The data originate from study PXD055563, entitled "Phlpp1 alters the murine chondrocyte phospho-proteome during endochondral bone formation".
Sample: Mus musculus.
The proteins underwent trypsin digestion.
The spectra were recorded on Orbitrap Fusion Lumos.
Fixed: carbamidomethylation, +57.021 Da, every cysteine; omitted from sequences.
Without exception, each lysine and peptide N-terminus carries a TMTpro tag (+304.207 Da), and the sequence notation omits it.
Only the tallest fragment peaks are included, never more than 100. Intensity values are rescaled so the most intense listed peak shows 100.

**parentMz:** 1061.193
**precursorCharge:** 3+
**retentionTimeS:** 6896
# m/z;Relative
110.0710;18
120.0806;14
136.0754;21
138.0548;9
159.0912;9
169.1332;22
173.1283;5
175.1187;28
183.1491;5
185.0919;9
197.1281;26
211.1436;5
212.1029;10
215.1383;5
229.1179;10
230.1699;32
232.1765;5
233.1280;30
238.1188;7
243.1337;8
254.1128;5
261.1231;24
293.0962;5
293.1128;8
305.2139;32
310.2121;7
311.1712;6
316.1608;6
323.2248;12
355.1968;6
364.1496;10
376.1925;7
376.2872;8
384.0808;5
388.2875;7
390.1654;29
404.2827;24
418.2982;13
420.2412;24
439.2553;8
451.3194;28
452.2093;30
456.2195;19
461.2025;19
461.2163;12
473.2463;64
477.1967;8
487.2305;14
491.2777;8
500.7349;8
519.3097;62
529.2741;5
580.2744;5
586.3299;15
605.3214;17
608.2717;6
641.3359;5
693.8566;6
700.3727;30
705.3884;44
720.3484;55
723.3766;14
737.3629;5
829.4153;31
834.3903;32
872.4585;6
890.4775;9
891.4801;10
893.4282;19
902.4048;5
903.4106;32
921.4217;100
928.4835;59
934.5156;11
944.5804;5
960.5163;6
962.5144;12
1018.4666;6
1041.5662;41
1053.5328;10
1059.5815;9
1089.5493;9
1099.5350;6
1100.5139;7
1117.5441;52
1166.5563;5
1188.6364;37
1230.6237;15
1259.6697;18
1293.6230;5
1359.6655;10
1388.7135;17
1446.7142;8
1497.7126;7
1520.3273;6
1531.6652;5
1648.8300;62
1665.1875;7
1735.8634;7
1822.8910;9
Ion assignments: 175.1187 y1 +R, 376.1925 y4 +GGS, 473.2463 y5 +P, 586.3299 y6 +L, 700.3727 y7 +N, 829.4153 y8 +E, 928.4835 y9 +V, 1041.5662 y10 +I, 1188.6364 y11 +F, 1259.6697 y12 +A, 1388.7135 y13 +E, 1648.8300 y15 +PY, 1735.8634 y16 +S, 1822.8910 y17 +S, 420.2412 b1 +D, 491.2777 b2 +A, 605.3214 b3 +N, 720.3484 b4 +D, 834.3903 b5 +N, 921.4217 b6 +S, 1018.4666 b7 +P, 1117.5441 b8 +V, 1230.6237 b9 +L, 1359.6655 b10 +E, 456.2195 y5-NH3, 903.4106 b6-H2O, 1099.5350 b8-H2O, 1100.5139 b8-NH3, 893.4282 a6, 1089.5493 a8, 169.1332 int(PV-CO), 183.1491 int(LP-CO), 185.0919 int(SP), 197.1281 int(PV), 211.1436 int(LP), 212.1029 int(PGG), 215.1383 int(LE-CO), 229.1179 int(VE), 233.1280 int(PY-CO), 243.1337 int(LE), 261.1231 int(PY), 293.1128 int(YE), 310.2121 int(PVL), 364.1496 int(YEA), 390.1654 int(PYE), 439.2553 int(PVLE), 461.2025 int(PYEA), 477.1967 int(SPYE), 608.2717 int(PYEAF), 120.0806 Imm-F, 136.0754 Imm-Y, 305.2139 intact tag
Candidate: DANDNSPVLESSPYEAFIVENLPGGSR
Probability correct: 99%
Molecular formula: C132[13C]7H214N34[15N]2O49
Monoisotopic mass: 3180.5536 Da
Explained intensity: 68%
Cleavages seen: 23 of 26
Protein match: FAT atypical cadherin 1 (Fat1, A0A1L1SQU7)
Species: Mus musculus
Precursor neutral mass: 3180.557 Da
Residues the ladder does not order: P13-Y14, G24-S26